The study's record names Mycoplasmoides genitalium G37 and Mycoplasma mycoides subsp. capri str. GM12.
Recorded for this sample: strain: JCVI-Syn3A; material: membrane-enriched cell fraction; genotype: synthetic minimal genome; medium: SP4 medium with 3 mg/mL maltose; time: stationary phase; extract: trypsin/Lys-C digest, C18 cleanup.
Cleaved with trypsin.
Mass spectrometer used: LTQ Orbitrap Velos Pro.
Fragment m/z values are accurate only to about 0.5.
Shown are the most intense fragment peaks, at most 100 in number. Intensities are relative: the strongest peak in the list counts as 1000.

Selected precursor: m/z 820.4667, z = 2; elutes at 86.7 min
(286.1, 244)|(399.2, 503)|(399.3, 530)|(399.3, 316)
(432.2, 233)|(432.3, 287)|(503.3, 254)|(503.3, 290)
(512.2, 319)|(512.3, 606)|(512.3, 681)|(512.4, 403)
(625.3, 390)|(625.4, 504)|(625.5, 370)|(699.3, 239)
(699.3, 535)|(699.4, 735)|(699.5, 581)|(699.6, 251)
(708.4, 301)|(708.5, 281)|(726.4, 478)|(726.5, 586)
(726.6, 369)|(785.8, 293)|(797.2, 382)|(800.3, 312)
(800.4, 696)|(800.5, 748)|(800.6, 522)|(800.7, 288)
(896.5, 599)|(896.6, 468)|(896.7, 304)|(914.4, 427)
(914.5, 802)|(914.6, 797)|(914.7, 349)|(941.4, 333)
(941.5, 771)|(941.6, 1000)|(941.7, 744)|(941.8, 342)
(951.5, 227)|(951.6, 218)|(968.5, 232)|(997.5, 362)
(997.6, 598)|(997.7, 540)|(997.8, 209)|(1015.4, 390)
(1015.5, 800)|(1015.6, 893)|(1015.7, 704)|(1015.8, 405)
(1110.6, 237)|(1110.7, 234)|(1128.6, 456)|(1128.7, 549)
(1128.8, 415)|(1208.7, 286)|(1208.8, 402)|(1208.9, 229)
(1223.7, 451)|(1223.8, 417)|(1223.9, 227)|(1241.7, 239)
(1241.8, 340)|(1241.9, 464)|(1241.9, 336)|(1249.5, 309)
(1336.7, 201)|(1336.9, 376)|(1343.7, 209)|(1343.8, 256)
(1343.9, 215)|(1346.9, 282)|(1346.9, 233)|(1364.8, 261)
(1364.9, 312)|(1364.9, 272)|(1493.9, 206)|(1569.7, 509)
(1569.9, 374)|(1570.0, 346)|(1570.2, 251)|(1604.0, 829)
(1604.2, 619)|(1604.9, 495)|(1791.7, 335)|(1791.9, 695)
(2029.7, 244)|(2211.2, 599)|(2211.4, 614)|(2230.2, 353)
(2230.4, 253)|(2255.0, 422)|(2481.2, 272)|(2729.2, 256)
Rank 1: [+57.0215]-DLIILTNTPVAGVEK, moderate, 70%
Observed mass: 1638.919 Da
Peak identities:
b2+	286.1
b3+	399.3
y4+	432.3
y5+	503.3
b4+	512.3
b5+	625.4
y7+	699.4
b6-H2O+	708.4
b6+	726.5
y8+	800.5
y9+	914.5
b8+	941.6
y10+	1015.6
y11-H2O+	1110.6
y11+	1128.7
b11+	1208.8
y12-H2O+	1223.9
y12+	1241.9
b13-H2O+	1346.9
b13+	1364.9
b14+	1493.9